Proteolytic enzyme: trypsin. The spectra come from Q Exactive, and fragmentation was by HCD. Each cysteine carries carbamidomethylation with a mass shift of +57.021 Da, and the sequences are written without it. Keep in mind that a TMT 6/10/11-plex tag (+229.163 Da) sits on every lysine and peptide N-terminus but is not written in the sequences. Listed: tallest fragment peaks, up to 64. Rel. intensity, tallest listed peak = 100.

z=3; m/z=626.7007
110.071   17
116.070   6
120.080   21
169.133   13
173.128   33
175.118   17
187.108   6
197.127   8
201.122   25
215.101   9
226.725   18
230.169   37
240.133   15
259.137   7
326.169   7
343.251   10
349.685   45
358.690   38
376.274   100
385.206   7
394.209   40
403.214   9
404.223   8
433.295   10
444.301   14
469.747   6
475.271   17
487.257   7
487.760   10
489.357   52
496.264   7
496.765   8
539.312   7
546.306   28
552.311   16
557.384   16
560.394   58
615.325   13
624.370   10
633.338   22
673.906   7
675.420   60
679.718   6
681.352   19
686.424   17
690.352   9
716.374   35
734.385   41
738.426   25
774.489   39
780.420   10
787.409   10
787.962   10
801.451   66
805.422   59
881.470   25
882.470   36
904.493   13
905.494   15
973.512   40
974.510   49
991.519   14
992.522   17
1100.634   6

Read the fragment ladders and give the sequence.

Precursor: m/z 626.7007; charge: 3+; neutral mass: 1877.080 Da.

y ions read from the C-terminal end; the starting point is water plus a proton (19.018):
y1 376.274: +357.256 = K(+229.16)
y2 489.357: +113.083 = L/I
y3 560.394: +71.037 = A
y4 675.420: +115.026 = D
y5 774.489: +99.069 = V
Last y ion to whole peptide (MH+): 1103.60 = residues left unassigned

b series (read from the N-terminus; start 1.007, a proton):
b ion 475.271: +474.264 = a gap, perhaps M + N, after taking off the terminal +229.16
b ion 546.306: +71.035 = A
b ion 633.338: +87.032 = S
b ion 734.385: +101.047 = T
b ion 805.422: +71.037 = A
b ion 904.493: +99.071 = V
b ion 991.519: +87.026 = S

From b 991.519, y 774.489 and the neutral mass: 113.09 = L/I

These steps get as far as <gap 474.264>ASTAVSLVDALK, leaving the gaps open. I and L are not distinguished.

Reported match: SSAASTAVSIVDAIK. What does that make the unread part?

474.264 = [TMT6plex]-SSA (calculated 474.264)
Its calculated mass is 1877.088 Da, and the precursor gives 1877.080.

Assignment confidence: 99%
Assigned peaks: internal-SI-CO 173.128, internal-VS 187.108, internal-SI 201.122, internal-VD 215.101, tag ion 230.169, y1 376.274, b3 475.271, y2 489.357, b4 546.306, y3 560.394, b5-H2O 615.325, b5 633.338, y4 675.420, b6-H2O 716.374, b6 734.385, y5 774.489, b7-H2O 787.409, b7 805.422, b8 904.493, b9-H2O 973.512, b9 991.519, b9 M+1 992.522